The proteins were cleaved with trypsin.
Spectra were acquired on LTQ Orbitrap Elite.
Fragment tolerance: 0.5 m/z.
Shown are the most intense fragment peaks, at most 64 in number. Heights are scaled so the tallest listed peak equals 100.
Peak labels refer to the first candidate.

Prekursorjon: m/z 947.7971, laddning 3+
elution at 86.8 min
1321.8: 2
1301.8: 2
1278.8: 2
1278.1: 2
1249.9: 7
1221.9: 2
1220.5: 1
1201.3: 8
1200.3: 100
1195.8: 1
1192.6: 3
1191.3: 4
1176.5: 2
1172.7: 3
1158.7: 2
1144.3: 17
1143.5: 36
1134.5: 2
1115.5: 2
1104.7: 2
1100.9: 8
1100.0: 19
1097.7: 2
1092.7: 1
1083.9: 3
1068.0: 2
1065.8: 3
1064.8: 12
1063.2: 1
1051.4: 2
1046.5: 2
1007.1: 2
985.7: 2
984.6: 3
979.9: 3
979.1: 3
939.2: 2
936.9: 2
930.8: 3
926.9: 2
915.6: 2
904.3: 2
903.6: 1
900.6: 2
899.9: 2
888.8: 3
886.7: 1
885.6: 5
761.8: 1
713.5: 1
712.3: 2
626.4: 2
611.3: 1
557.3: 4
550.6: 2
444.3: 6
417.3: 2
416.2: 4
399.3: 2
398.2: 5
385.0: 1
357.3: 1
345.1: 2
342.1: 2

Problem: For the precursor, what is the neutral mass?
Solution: Subtract 1.00728 from the m/z and multiply the result by 3: 2840.369 Da.

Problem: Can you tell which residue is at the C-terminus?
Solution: The residue is arginine (R).

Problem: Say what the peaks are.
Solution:
- b_5, 444.3
- b_6, 557.3
- b_7-H2O, 626.4
- y_7, 885.6
- y_7+i, 886.7
- y_15^2, 899.9
- b_19^2, 979.1
- y_8, 984.6
- y_19^2, 1100.0
- y_20^2, 1143.5

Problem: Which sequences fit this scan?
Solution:
1. DGDGVLSADDVLYVTTHVVTANFYNR, probability 0.99